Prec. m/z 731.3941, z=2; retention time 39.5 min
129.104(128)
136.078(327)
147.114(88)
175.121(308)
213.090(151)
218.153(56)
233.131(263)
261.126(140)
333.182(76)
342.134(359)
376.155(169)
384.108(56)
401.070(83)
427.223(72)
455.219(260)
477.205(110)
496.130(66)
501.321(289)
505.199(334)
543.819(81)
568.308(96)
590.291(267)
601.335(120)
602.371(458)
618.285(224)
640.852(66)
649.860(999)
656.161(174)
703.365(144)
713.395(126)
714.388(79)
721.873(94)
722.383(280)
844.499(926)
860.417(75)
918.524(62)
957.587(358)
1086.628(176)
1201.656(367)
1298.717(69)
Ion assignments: {"y1": 175.121, "y4": 501.321, "y5": 602.371, "y7": 844.499, "y8": 957.587, "y9": 1086.628, "y9^2+": 543.819, "y10": 1201.656, "y10^2+": 601.335, "y11": 1298.717, "y11^2+": 649.860, "b2": 261.126, "b3": 376.155, "b4": 505.199, "b5": 618.285, "b7": 860.417, "y6-18": 713.395, "y6-17": 714.388, "y11-18^2+": 640.852, "a2": 233.131, "a4": 477.205, "a5": 590.291, "precursor-18^2+": 722.383, "internal-PD": 213.090, "internal-PDE": 342.134, "internal-PDEI": 455.219, "internal-PDEIL": 568.308, "imm. Y": 136.078}
Suggested sequence: YPDEILETPTKR (almost certain, 99%)
Calculated mass: 1460.7511 Da
Precursor error: +15.4 ppm
Backbone bonds with an ion: 8 of 11
Stretches of unproven order: L6-E7, P9-K11

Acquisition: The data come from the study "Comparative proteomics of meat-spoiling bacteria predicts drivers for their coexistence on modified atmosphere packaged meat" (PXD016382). The sample: material: bacterial cells; medium: meat simulation medium; time: exponential growth phase. The sample was digested using trypsin. Fragment spectra were generated by HCD and measured on Q Exactive HF-X.